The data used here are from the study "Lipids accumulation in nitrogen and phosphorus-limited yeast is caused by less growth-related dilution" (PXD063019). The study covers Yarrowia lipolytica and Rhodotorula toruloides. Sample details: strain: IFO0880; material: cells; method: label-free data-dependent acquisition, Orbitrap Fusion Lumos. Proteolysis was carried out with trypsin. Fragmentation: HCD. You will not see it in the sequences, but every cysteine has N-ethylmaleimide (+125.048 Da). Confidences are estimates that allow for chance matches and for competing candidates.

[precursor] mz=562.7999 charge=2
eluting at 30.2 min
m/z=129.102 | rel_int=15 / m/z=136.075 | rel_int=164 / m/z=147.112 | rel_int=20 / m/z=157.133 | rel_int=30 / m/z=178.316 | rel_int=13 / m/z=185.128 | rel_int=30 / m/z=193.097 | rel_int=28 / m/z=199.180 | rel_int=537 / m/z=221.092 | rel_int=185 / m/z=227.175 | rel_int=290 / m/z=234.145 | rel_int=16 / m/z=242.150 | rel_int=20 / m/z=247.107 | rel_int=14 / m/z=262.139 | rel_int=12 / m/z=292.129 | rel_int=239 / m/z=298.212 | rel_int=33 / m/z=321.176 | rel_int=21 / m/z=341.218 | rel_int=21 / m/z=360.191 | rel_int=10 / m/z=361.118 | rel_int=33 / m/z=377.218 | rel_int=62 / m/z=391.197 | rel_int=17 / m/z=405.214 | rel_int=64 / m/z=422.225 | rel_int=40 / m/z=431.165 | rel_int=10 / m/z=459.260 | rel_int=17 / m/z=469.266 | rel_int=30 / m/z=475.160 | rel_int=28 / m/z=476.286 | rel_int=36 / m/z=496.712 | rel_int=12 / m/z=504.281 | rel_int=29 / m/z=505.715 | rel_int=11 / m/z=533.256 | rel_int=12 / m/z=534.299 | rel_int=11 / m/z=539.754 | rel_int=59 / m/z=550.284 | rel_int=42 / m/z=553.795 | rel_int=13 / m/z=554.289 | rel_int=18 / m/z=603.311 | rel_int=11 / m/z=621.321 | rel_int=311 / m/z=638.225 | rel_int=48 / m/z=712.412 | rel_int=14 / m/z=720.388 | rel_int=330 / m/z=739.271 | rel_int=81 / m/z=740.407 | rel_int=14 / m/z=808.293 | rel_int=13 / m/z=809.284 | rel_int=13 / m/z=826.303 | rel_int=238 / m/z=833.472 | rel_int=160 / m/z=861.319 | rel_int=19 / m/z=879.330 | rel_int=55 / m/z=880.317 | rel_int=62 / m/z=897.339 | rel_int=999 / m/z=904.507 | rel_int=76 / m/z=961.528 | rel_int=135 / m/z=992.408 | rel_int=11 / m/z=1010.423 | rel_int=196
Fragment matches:
ion	m/z
y(1)	147.112
y(2)	234.145
y(3)	321.176
y(4)	422.225
y(5)	550.284
y(6)	621.321
y(7)	720.388
y(8)	833.472
y(9)	904.507
y(10)	961.528
b(2)	221.092
b(3)	292.129
b(4)	405.214
b(5)	504.281
y(1)-18	129.102
y(5)-17	533.256
y(6)-18	603.311
a(2)	193.097
a(4)	377.218
a(5)	476.286
precursor-18^2+	553.795
precursor-17^2+	554.289
internal GAL	242.150
internal GALV	341.218
imm Y	136.075
Top hit: YGALVAQTSSK (prob. 0.99)
Calculated monoisotopic mass: 1123.5873 Da
Precursor error: -1.9 ppm
Matched intensity: 41%
Bonds covered: 10 of 10
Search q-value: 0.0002
From protein: Putative amino acid transporter (FGENESH: predicted gene_8.428, A0A0K3CJ85)
Position in protein: 643-653
Taxon: Rhodotorula toruloides
Residues whose order the peaks leave open: none